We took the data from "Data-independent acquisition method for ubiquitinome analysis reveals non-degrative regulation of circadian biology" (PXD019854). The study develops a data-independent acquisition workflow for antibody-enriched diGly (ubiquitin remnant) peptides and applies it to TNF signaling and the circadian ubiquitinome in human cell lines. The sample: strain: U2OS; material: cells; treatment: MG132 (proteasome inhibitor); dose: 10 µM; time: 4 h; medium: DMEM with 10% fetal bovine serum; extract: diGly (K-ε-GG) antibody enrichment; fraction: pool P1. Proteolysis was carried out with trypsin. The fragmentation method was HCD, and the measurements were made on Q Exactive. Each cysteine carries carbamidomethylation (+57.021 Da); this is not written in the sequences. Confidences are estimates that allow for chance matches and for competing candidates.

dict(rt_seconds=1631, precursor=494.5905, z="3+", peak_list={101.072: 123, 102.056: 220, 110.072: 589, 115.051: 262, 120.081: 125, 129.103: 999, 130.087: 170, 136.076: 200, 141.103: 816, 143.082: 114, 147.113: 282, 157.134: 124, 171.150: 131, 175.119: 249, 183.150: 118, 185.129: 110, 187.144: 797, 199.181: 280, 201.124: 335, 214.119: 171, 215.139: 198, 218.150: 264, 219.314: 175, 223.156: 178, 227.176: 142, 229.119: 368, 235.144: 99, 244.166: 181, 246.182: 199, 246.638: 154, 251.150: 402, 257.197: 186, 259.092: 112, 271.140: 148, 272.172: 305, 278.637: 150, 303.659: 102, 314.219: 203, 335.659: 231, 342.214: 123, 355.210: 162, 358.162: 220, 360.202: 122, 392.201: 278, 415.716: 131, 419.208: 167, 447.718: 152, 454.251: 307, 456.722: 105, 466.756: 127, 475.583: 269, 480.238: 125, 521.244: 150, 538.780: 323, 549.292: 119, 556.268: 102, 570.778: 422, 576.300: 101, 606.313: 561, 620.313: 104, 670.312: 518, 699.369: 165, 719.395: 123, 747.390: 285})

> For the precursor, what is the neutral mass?
A neutral mass of 1480.750 Da follows from (m/z − 1.00728) × 3.

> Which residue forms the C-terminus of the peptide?
Arginine (R).

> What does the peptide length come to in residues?
Residue count: 12.

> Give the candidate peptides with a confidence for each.
* K(gg)VVEELGGHM(ox)PR | very high

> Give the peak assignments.
175.119 y1, 272.172 y2, 419.208 y3, 556.268 y4, 278.637 y4²⁺, 670.312 y6, 335.659 y6²⁺, 392.201 y7²⁺, 456.722 y8²⁺, 521.244 y9²⁺, 570.778 y10²⁺, 620.313 y11²⁺, 342.214 b2, 699.369 b5, 355.210 y3-CH4SO, 246.638 y4-CH4SO²⁺, 549.292 y5-CH4SO, 606.313 y6-CH4SO, 303.659 y6-CH4SO²⁺, 719.395 y7-CH4SO, 360.202 y7-CH4SO²⁺, 447.718 y8-H2O²⁺, 538.780 y10-CH4SO²⁺, 314.219 a2, 358.162 internal-VEE, 102.056 imm. E, 110.072 imm. H

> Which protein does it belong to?
Adenine DNA glycosylase (MUTYH, Q9UIF7), residues 189 to 200.